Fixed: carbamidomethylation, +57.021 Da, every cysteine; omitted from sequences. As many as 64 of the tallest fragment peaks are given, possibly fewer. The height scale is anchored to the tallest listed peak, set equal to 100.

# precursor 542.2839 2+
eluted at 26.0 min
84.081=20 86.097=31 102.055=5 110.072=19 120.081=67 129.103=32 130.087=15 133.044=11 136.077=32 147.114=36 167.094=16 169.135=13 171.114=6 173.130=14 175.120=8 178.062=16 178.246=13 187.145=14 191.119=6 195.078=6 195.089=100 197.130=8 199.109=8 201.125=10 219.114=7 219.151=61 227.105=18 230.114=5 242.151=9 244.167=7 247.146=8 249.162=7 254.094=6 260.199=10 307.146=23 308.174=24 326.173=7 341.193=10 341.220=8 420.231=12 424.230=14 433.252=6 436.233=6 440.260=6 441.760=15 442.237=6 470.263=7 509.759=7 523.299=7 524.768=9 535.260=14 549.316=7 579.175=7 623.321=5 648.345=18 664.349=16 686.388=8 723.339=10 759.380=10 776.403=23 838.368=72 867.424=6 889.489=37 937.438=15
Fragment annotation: y1 +K at 147.114 | y2 +C at 307.146 | y3 +L at 420.231 | y4 +D at 535.260 | y5 +L at 648.345 | y6 +Q at 776.403 | y7 +I at 889.489 | b2 +GH at 195.089 | b3 +I at 308.174 | b4 +Q at 436.233 | b5 +L at 549.316 | b6 +D at 664.349 | y1-18 at 129.103 | y1-17 at 130.087 | y6-17 at 759.380 | a2 at 167.094 | int IQLD at 470.263 | Imm-K-17 at 84.081 | Imm-L/I at 86.097 | Imm-H at 110.072 | Imm-C(cam) at 133.044
Assignment: GHIQLDLCK
ID confidence: 99%
PTMs: only the fixed ones | Elemental formula: C46H78N14O14S | Theoretical neutral mass: 1082.5543 Da | Error: -0.9 ppm | Cleavages seen: 7 of 8 | Neutral mass: 1082.553 Da | Order not shown by the fragments: G1-H2

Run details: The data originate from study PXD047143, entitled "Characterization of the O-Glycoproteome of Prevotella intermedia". The sample under study is from Prevotella intermedia ATCC 25611 = DSM 20706. Experimental condition: strain: ATCC 25611. The digest was prepared with trypsin. Source instrument: Orbitrap Fusion Lumos.